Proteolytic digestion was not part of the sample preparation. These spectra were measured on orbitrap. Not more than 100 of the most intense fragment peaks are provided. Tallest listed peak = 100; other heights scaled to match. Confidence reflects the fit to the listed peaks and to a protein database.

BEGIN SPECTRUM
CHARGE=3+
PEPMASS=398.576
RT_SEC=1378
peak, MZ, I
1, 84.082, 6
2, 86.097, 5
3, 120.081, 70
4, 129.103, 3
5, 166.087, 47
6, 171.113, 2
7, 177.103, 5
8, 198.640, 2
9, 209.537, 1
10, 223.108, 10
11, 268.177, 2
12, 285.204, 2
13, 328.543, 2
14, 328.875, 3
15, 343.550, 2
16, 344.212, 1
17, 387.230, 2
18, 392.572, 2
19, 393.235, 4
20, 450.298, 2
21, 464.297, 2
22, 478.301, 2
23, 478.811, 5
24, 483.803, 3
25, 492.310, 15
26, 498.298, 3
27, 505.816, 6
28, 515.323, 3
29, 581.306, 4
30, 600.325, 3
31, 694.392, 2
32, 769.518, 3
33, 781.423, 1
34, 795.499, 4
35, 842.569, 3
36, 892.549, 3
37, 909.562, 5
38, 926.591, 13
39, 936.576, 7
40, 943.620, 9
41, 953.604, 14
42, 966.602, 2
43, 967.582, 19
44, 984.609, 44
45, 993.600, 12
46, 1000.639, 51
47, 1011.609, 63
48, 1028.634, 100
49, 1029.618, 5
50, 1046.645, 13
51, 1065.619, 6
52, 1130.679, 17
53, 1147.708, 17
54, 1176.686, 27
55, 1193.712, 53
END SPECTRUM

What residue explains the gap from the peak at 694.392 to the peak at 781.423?
Measured gap 87.031 versus residue mass 87.032: a match to serine (S).

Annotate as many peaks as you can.
* 84.082 = Imm-K-NH3
* 86.097 = Imm-L/I
* 120.081 = Imm-F
* 166.087 = y1+
* 198.640 = b3-NH3++
* 223.108 = y2+
* 268.177 = b2-NH3+
* 285.204 = b2+
* 392.572 = precursor-H2O+++
* 505.816 = b9-H2O++
* 581.306 = y5+
* 694.392 = y6+
* 769.518 = b6+
* 781.423 = y7+
* 953.604 = b8-H2O+
* 1000.639 = a9+
* 1011.609 = b9-NH3+
* 1028.634 = b9+
* 1065.619 = y9+
* 1193.712 = precursor+

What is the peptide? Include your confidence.
KRKSLRTTGF
P(correct): 0.99

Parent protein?
AT-rich interactive domain-containing protein 4B (ARID4B, Q4LE39), residues 885 to 894.

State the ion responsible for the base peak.
You are looking at b9+ at m/z 1028.634, which corresponds to the first 9 residues (KRKSLRTTG), charge 1+.

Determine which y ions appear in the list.
y1, y2, y5, y6, y7 and y9.

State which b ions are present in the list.
b2, b6 and b9.